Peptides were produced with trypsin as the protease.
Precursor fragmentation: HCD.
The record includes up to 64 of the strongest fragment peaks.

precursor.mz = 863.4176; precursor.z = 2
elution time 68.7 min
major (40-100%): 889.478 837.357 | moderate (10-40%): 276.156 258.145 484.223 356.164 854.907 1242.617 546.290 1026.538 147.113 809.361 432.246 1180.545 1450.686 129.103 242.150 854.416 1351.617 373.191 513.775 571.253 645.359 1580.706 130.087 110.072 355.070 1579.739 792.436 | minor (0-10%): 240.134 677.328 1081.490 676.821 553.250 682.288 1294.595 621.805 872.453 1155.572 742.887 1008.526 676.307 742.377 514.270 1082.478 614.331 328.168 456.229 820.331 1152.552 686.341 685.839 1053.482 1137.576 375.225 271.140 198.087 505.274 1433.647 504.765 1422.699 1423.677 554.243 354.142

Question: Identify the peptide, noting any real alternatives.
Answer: {"[-17.0265]-QMLQSEHPFVNGVEK": 0.99}

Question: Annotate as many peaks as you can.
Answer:
imm. H 110.07
y1-H2O 129.10
y1-NH3 130.09
y1 147.11
int. LQ 242.15
y2-H2O 258.15
int. VNG 271.14
y2 276.16
a3 328.17
int. SEH 354.14
b3 356.16
int. MLQ 373.19
y3 375.23
y4 432.25
a4 456.23
b4 484.22
y9-H2O^2 504.77
y9^2 513.78
y5 546.29
b5-H2O 553.25
b5 571.25
int. PFVNGV 614.33
y11^2 621.81
y6 645.36
b12^2 676.31
y12-NH3^2 677.33
b6-H2O 682.29
y12^2 685.84
y12^2 iso1 686.34
y13^2 742.38
y7 792.44
a7 809.36
b7-NH3 820.33
b7 837.36
prec-H2O^2 854.42
prec-NH3^2 854.91
y8-NH3 872.45
y8 889.48
y9-H2O 1008.53
y9 1026.54
a9 1053.48
b9 1081.49
y10-H2O 1137.58
a10 1152.55
y10 1155.57
b10 1180.55
y11 1242.62
b11 1294.60
b12 1351.62
b13-NH3 1433.65
b13 1450.69
b14 1579.74

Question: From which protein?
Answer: Cerebellar degeneration-related protein 2 (CDR2, Q01850), residues 259 to 273.

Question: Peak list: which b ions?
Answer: b3, b4, b5, b7, b9, b10, b11, b12, b13 and b14.